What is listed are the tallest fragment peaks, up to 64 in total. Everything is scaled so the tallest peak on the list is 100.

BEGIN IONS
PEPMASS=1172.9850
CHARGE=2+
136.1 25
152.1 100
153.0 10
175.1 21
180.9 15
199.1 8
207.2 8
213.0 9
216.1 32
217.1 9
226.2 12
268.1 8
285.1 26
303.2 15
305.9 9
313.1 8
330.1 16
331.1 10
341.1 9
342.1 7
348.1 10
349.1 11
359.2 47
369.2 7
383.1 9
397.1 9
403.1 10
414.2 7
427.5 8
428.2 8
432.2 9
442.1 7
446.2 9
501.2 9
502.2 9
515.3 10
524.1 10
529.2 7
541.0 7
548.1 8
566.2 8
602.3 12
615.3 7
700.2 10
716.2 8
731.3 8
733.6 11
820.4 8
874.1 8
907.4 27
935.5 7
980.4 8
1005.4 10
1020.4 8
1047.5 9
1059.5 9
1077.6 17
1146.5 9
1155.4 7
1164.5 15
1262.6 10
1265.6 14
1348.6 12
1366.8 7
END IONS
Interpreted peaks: y1 at 175.1 | b2-NH3 at 199.1 | b2 at 216.1 | b3-H2O at 285.1 | b3 at 303.2 | y3 at 359.2 | y4-H3PO4 at 428.2 | b4-H2O at 432.2 | y5-H3PO4 at 515.3 | y6-H3PO4 at 602.3 | y6 at 700.2 | y8-H3PO4 at 820.4 | y9-H3PO4 at 907.4 | y9 at 1005.4 | y10-H3PO4 at 1020.4 | y11-H3PO4 at 1077.6 | y12 at 1262.6 | y13-H3PO4 at 1265.6 | y14-H3PO4 at 1366.8
Plausible peptides:
1) SQSFNTDTTTSGISSMSSS(ph)PSR | 0.65
2) SQSFNTDTTTSGISSMSS(ph)SPSR | 0.15
3) SQSFNTDTTTSGISSMS(ph)SSPSR | 0.10
From protein: Rapamycin-insensitive companion of mTOR (Rictor, Q6QI06); Position in protein: 1216-1237; Taxon: Mus musculus; Measured neutral mass: 2343.955 Da

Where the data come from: The specimen is from Mus musculus. Measured on Orbitrap Fusion Lumos. Fragment m/z values are accurate only to about 0.5.